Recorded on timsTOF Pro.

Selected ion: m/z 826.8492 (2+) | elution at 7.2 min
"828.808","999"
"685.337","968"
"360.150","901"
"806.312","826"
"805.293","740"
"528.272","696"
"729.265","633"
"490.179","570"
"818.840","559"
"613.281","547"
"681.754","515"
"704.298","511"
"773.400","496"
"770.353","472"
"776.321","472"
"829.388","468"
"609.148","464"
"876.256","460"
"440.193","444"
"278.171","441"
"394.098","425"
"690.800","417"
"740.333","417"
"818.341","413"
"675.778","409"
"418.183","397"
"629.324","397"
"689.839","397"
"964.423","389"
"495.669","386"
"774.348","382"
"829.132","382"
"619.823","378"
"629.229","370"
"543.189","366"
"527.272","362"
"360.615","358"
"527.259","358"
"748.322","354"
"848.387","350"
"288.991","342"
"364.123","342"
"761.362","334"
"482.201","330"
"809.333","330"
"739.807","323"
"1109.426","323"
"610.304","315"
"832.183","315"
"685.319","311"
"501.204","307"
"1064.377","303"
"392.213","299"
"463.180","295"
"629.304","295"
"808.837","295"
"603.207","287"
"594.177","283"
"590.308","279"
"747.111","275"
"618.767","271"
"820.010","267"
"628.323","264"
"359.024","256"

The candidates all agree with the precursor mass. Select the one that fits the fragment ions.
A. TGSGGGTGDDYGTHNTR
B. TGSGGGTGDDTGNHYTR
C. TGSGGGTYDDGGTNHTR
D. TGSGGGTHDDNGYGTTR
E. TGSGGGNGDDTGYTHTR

It's A: TGSGGGTGDDYGTHNTR.

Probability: 99%
Peak identities: y4 at 527.272, y5 +T at 628.323, y6 +G at 685.337, y7 +Y at 848.387, y11^2+ at 618.767, y13^2+ +GG at 675.778, y14^2+ +G at 704.298, y16^2+ +GS at 776.321, b5 at 360.150, b10 at 805.293, b16^2+ at 739.807, y5-H2O at 610.304, parent-NH3^2+ at 818.341, parent-NH3^2+ M+1 at 818.840